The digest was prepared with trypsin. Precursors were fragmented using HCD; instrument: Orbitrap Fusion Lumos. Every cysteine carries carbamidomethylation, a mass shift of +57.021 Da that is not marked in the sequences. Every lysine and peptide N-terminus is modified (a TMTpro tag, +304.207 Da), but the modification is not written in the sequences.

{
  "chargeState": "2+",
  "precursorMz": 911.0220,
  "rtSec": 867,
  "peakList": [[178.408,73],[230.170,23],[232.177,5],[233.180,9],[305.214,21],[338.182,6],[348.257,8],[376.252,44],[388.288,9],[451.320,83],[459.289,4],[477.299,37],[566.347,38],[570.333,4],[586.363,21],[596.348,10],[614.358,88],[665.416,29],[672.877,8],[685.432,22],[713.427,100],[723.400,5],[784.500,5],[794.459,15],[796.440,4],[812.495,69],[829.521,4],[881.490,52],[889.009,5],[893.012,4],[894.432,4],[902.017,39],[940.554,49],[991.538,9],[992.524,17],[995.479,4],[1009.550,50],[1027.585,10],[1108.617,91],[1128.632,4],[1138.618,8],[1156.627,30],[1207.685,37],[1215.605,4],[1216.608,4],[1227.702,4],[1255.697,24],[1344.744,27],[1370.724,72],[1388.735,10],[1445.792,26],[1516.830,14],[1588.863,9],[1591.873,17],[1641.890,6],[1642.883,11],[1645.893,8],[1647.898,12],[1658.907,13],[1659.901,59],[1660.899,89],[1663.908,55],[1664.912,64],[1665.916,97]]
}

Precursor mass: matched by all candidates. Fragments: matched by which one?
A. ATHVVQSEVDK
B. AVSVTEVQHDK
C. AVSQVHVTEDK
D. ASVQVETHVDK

A, which is ATHVVQSEVDK. Number of matched b and y ions: 22 for A, 7 for B, 8 for C and 9 for D.

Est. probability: 99%
Labelled peaks: cleaved tag = 305.214, int THV = 338.182, a1 = 348.257, b1 = 376.252, y1 = 451.320, b2-H2O = 459.289, b2 = 477.299, y2 = 566.347, a3 = 586.363, b3-H2O = 596.348, b3 = 614.358, y3 = 665.416, y9²⁺ = 672.877, a4 = 685.432, b4 = 713.427, y10²⁺ = 723.400, a5 = 784.500, y4 = 794.459, b5 = 812.495, y5 = 881.490, precursor-H2O²⁺ = 902.017, b6 = 940.554, y6-H2O = 991.538, y6-NH3 = 992.524, y6 = 1009.550, b7 = 1027.585, y7 = 1108.617, a8 = 1128.632, b8-H2O = 1138.618, b8 = 1156.627, y8 = 1207.685, a9 = 1227.702, b9 = 1255.697, y9 = 1344.744, b10 = 1370.724, y10 = 1445.792